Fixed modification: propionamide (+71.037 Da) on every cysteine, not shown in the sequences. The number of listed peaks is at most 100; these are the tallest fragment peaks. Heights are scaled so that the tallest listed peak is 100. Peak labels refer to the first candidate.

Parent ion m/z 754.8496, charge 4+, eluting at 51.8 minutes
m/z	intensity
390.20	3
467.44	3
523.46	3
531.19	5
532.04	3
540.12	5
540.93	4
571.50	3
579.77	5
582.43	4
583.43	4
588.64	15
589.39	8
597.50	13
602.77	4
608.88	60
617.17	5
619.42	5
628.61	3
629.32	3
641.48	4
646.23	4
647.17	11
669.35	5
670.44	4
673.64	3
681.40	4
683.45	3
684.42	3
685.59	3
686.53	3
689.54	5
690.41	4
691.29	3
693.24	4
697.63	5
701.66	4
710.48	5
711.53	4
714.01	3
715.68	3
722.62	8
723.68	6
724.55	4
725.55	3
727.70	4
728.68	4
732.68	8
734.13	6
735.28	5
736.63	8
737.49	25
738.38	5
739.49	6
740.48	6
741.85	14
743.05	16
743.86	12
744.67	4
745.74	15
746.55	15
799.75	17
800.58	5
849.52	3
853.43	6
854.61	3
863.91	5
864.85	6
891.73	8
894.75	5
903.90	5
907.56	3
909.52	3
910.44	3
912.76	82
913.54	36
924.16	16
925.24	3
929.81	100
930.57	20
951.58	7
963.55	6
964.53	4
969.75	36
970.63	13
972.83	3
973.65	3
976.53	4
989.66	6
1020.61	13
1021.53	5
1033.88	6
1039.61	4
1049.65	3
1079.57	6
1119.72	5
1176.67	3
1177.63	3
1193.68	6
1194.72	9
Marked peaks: 743.05 (y13^2) | 799.75 (y14^2) | 912.76 (y16^2) | 608.88 (y16^3) | 969.75 (y17^2) | 929.81 (y25^3) | 1079.57 (b10) | 597.50 (b11^2)
Best match: TENDSHGPLQNPEIDNIKDNDASTTYK (confidence 99%)
Mods: none | Monoisotopic mass: 3015.3694 Da | Organism: Clostridioides difficile | Observed mass: 3015.369 Da | Residues whose order the peaks leave open: T1-E2, N3-Q10, P12-E13, D15-K27

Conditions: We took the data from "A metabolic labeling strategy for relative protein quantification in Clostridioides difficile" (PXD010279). Material from Clostridioides difficile 630 was analysed. The sample: strain: 630Δerm; material: cells; extract: cytosolic protein fraction; medium: brain heart infusion (BHI) complex medium; time: late exponential phase; internal standard: 15N-labelled cells grown on 15N-CDCM. The digesting enzyme was trypsin. Acquired on LTQ Orbitrap Velos with CID. Fragment masses are of low resolution, good to about 0.5 m/z.